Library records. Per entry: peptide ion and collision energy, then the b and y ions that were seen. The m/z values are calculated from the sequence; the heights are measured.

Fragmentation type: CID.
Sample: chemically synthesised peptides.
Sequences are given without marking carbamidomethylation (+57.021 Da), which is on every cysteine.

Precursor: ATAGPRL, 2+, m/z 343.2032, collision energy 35
'173.092': 37 (b2)
'244.129': 2 (b3)
'257.161': 7 (y5++)
'277.656': 1 (b6++)
'301.151': 7 (b4)
'307.685': 6 (y6++)
'385.256': 13 (y3)
'442.277': 26 (y4)
'513.314': 100 (y5)
'554.305': 2 (b6)
'614.362': 1 (y6)

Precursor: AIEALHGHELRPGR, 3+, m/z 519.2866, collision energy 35
'175.119': 1 (y1)
'185.128': 14 (b2)
'299.693': 44 (y5++)
'314.171': 9 (b3)
'329.193': 7 (y3)
'364.214': 2 (y6++)
'385.208': 16 (b4)
'415.219': 22 (b8++)
'432.744': 12 (y7++)
'461.254': 69 (y8++)
'479.741': 2 (b9++)
'498.292': 11 (b5)
'529.784': 93 (y9++)
'586.326': 53 (y10++)
'598.378': 2 (y5)
'614.333': 2 (b11++)
'621.844': 78 (y11++)
'635.351': 12 (b6)
'686.366': 100 (y12++)
'691.370': 2 (b13++)
'692.373': 4 (b7)
'742.908': 2 (y13++)
'958.474': 11 (b9)

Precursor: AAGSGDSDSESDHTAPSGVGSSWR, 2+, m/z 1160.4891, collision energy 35
'459.183': 1 (b6)
'535.262': 2 (y4)
'592.284': 11 (y5)
'661.242': 4 (b8)
'691.352': 2 (y6)
'748.274': 7 (b9)
'830.372': 5 (y16++)
'835.406': 4 (y8)
'877.317': 2 (b10)
'887.885': 2 (y17++)
'931.401': 22 (y18++)
'932.458': 100 (y9)
'964.349': 2 (b11)
'980.394': 2 (b22++)
'988.914': 3 (y19++)
'1003.496': 36 (y10)
'1017.425': 3 (y20++)
'1060.941': 2 (y21++)
'1079.376': 12 (b12)
'1089.452': 8 (y22++)
'1104.543': 24 (y11)
'1124.970': 3 (y23++)
'1216.435': 9 (b13)
'1241.602': 23 (y12)
'1317.483': 17 (b14)
'1356.629': 3 (y13)
'1388.520': 46 (b15)
'1443.661': 10 (y14)
'1485.572': 1 (b16)
'1572.604': 3 (b17)
'1629.626': 1 (b18)
'1659.736': 10 (y16)
'1728.694': 6 (b19)
'1861.795': 1 (y18)

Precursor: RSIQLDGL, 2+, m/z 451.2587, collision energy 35
'132.102': 4 (y1)
'189.123': 38 (y2)
'244.140': 4 (b2)
'299.687': 4 (b5++)
'304.150': 29 (y3)
'357.224': 22 (b3)
'385.711': 16 (b7++)
'417.234': 36 (y4)
'485.283': 100 (b4)
'545.293': 9 (y5)
'598.367': 73 (b5)
'658.377': 2 (y6)
'713.394': 76 (b6)
'770.416': 47 (b7)

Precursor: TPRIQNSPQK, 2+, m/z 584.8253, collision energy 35
'199.108': 2 (b2)
'275.171': 4 (y2)
'355.209': 18 (b3)
'372.224': 54 (y3)
'399.217': 6 (b7++)
'447.743': 8 (b8++)
'459.256': 21 (y4)
'468.293': 9 (b4)
'485.775': 14 (y8++)
'511.773': 12 (b9++)
'534.301': 28 (y9++)
'573.299': 16 (y5)
'596.352': 18 (b5)
'701.358': 5 (y6)
'710.394': 35 (b6)
'797.426': 100 (b7)
'814.442': 16 (y7)
'894.479': 5 (b8)
'970.543': 2 (y8)
'1022.538': 64 (b9)

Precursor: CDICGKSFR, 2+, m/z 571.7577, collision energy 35
'175.119': 6 (y1)
'276.065': 34 (b2)
'322.187': 8 (y2)
'377.687': 16 (y6++)
'389.149': 38 (b3)
'409.219': 46 (y3)
'411.168': 2 (b7++)
'434.229': 100 (y7++)
'484.702': 3 (b8++)
'491.742': 17 (y8++)
'537.314': 10 (y4)
'549.180': 39 (b4)
'594.336': 64 (y5)
'606.201': 4 (b5)
'734.296': 5 (b6)
'754.366': 93 (y6)
'821.328': 3 (b7)
'867.451': 41 (y7)
'968.396': 9 (b8)
'982.477': 4 (y8)

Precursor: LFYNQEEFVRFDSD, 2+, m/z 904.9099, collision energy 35
'261.160': 1 (b2)
'424.223': 2 (b3)
'443.209': 1 (y7++)
'483.172': 8 (y4)
'538.266': 1 (b4)
'572.251': 2 (y9++)
'639.273': 71 (y5)
'663.828': 9 (b10++)
'666.325': 8 (b5)
'693.302': 1 (y11++)
'737.362': 5 (b11++)
'738.342': 19 (y6)
'774.834': 24 (y12++)
'795.367': 40 (b6)
'838.391': 100 (b13++)
'848.368': 6 (y13++)
'885.410': 23 (y7)
'924.410': 4 (b7)
'1014.453': 13 (y8)
'1071.478': 4 (b8)
'1143.495': 11 (y9)
'1170.547': 34 (b9)
'1271.554': 5 (y10)
'1326.648': 21 (b10)
'1385.597': 8 (y11)
'1473.716': 5 (b11)
'1548.660': 6 (y12)
'1588.743': 1 (b12)

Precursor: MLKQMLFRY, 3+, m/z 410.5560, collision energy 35
'169.595': 7 (y2++)
'182.081': 16 (y1)
'243.129': 3 (y3++)
'245.132': 7 (b2)
'299.671': 5 (y4++)
'316.667': 6 (b5++)
'338.182': 5 (y2)
'365.191': 3 (y5++)
'373.227': 22 (b3)
'446.743': 1 (b7++)
'485.251': 74 (y3)
'493.268': 38 (y7++)
'501.285': 5 (b4)
'524.793': 3 (b8++)
'549.810': 100 (y8++)
'598.335': 17 (y4)
'632.326': 11 (b5)
'729.375': 1 (y5)
'745.410': 1 (b6)
'857.434': 2 (y6)